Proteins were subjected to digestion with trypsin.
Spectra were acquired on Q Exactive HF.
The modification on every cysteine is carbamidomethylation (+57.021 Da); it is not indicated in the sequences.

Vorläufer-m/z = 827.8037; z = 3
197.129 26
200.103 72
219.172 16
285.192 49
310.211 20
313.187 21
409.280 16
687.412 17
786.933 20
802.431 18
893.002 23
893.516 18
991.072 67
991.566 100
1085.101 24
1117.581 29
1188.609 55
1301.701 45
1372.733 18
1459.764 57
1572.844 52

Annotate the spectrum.
687.41 (y6) | 802.43 (y7 +D) | 1117.58 (y10 +TVD) | 1188.61 (y11 +A) | 1301.70 (y12 +L) | 1372.73 (y13 +A) | 1459.76 (y14 +S) | 1572.84 (y15 +L) | 786.93 (y15^2+) | 893.00 (y17^2+ +LV) | 991.07 (y19^2+ +PV) | 1085.10 (y21^2+ +ST) | 200.10 (b3 +AAG) | 313.19 (b4 +I) | 285.19 (a4) | 197.13 (PV internal) | 310.21 (PVL internal) | 409.28 (PVLV internal) | 991.57 (y19^2+ isotope)

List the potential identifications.
AAGISTPVLVLSALATVDDRVDGLK (99%)